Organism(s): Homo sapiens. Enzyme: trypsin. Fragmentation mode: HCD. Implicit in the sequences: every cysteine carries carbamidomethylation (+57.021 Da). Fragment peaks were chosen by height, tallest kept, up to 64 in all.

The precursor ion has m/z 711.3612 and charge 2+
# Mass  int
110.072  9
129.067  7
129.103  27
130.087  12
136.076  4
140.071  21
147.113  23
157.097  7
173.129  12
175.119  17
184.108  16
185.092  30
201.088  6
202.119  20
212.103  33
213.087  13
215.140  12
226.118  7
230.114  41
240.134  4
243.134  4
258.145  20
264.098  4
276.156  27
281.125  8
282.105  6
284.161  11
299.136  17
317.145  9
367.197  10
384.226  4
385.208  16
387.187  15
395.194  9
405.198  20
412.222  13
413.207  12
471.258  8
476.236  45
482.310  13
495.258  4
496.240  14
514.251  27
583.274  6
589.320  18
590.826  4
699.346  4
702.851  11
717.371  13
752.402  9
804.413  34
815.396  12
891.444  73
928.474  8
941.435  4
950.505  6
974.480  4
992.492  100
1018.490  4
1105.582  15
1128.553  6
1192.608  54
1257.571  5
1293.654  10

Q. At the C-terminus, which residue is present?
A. Lysine, i.e. K.

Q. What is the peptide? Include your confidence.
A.
1) QTSLTSSQLAEEK, 0.99

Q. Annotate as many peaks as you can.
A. 129.103 (y1-18), 130.087 (y1-17), 147.113 (y1), 201.088 (AE internal), 202.119 (a2), 212.103 (b2-18), 213.087 (b2-17), 215.140 (LT internal), 230.114 (b2), 258.145 (y2-18), 276.156 (y2), 299.136 (b3-18), 317.145 (b3), 387.187 (y3-18), 405.198 (y3), 412.222 (b4-18), 413.207 (b4-17), 476.236 (y4), 514.251 (b5-17), 589.320 (y5), 702.851 (precursor-17^2+), 804.413 (y7), 815.396 (b8-18), 891.444 (y8), 928.474 (b9-18), 974.480 (y9-18), 992.492 (y9), 1105.582 (y10), 1128.553 (b11-18), 1192.608 (y11), 1293.654 (y12)

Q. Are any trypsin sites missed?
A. No site was missed.

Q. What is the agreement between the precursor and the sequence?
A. The calculated value is m/z 711.3596, and the resulting error is +2.3 ppm.

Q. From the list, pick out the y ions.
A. y1, y2, y3, y4, y5, y7, y8, y9, y10, y11 and y12.

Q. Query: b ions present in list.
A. b2 and b3.